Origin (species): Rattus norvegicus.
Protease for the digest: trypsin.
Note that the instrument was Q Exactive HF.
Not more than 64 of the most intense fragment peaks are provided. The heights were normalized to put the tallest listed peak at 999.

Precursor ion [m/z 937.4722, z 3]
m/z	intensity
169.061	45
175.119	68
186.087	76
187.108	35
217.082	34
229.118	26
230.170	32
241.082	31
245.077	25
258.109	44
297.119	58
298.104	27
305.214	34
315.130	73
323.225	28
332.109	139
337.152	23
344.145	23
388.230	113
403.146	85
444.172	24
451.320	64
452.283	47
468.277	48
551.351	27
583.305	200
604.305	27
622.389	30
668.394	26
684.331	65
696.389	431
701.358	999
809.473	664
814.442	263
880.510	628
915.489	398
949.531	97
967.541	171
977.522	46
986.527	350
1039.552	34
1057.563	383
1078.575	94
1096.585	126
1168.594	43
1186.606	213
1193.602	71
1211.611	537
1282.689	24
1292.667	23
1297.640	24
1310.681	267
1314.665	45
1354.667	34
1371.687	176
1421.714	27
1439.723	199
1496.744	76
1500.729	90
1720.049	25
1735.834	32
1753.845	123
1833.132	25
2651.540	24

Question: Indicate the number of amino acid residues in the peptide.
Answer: It has 24 residues.

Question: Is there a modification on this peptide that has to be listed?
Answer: Yes, record a TMTpro tag on the N-terminus.

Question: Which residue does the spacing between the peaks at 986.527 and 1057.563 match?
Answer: Here the gap is 71.036, a match for alanine (A) with its residue mass of 71.037.

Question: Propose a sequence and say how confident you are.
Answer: (+304.21)-YDILASEDVEGQEAATLPSEGGVR
Certainty: 99%

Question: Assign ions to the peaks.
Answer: 175.119 -> y1; 186.087 -> int(GQ); 217.082 -> int(SE); 229.118 -> int(DI); 245.077 -> int(ED); 258.109 -> int(QE); 297.119 -> int(EGQ-18); 305.214 -> intact tag; 315.130 -> int(EGQ); 332.109 -> int(SED); 344.145 -> int(EDV); 388.230 -> y4; 403.146 -> int(ASED); 444.172 -> int(EGQE); 468.277 -> b1; 583.305 -> b2; 604.305 -> y6; 668.394 -> a3; 684.331 -> y7-17; 696.389 -> b3; 701.358 -> y7; 809.473 -> b4; 814.442 -> y8; 880.510 -> b5; 915.489 -> y9; 949.531 -> b6-18; 967.541 -> b6; 986.527 -> y10; 1039.552 -> y11-18; 1057.563 -> y11; 1078.575 -> b7-18; 1096.585 -> b7; 1168.594 -> y12-18; 1186.606 -> y12; 1193.602 -> b8-18; 1211.611 -> b8; 1282.689 -> a9; 1292.667 -> b9-18; 1297.640 -> y13-17; 1310.681 -> b9; 1314.665 -> y13; 1354.667 -> y14-17; 1371.687 -> y14; 1421.714 -> b10-18; 1439.723 -> b10; 1496.744 -> b11; 1500.729 -> y15; 1735.834 -> b13-18; 1753.845 -> b13

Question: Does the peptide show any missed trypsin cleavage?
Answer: Count: 0.